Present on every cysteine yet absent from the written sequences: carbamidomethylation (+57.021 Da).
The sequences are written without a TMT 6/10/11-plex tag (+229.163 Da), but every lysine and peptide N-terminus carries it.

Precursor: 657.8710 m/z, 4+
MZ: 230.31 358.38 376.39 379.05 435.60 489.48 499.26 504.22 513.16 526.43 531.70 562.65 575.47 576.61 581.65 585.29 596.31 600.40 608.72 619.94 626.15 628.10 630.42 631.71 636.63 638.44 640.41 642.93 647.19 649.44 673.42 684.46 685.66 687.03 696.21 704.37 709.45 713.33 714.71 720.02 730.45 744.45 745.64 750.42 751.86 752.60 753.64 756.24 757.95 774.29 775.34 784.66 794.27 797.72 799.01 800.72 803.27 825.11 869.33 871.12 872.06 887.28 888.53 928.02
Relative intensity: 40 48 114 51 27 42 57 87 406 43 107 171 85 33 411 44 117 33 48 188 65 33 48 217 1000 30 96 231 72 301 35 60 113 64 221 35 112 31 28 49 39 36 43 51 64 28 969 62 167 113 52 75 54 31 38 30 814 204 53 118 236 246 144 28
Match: QPAFTIHVDEAEKEAQK, 99%
PTMs: only the fixed ones; Molecular formula: C109[13C]12H193N26[15N]3O35; Calculated mass: 2627.4528 Da; Mass error: +0.8 ppm; Intensity explained: 47%; Bond coverage: 12 of 16; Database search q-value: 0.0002; Source protein: Cyclin-A2 (CCNA2, P20248); Location: 96-112; Protein's organism: Homo sapiens; Measured neutral mass: 2627.455 Da
Matched peaks:
y(9)²⁺: 753.64
y(10)²⁺: 803.27
y(11)³⁺: 581.65
b(7)²⁺: 513.16
b(6): 887.28
b(9)²⁺: 619.94
b(8)²⁺: 562.65
y(16)³⁺: 757.95
y(1): 376.39
b(14)³⁺: 685.66
b(5): 774.29
y(2): 504.22
y(3) or y(11)-H2O³⁺: 575.47
b(10)²⁺: 684.46
b(5) isotope: 775.34
y(4): 704.37
b(4): 673.42
y(12)²⁺: 928.02

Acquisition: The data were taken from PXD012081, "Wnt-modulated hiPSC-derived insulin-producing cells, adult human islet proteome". Source species: Homo sapiens. The study tests whether modulating Wnt signalling (WNT3A, WNT4, WNT5A, WNT5B, WNT5A plus WNT5B, or the tankyrase inhibitor G007-LK) helps hiPSC-derived stage 7 insulin-producing cells mature toward adult human islets. Cells from three hiPSC lines at stages S6, S7 day 7, S7 day 14 and Wnt-modulated S7 cells, together with pooled adult human islets, were compared by TMT 11-plex global proteomics. Each LC-MS run is one basic-pH fraction of a multiplexed pool, so each run holds all conditions. Experimental condition: run type: fraction series; material: hiPSC-derived pancreatic endocrine cells and adult pancreatic islets (mixed in TMT pool); extract: basic pH reversed-phase peptide fraction. Protease for the digest: trypsin. Spectra were acquired by CID fragmentation; the instrument was Orbitrap Fusion. Fragment tolerance: 0.5 m/z.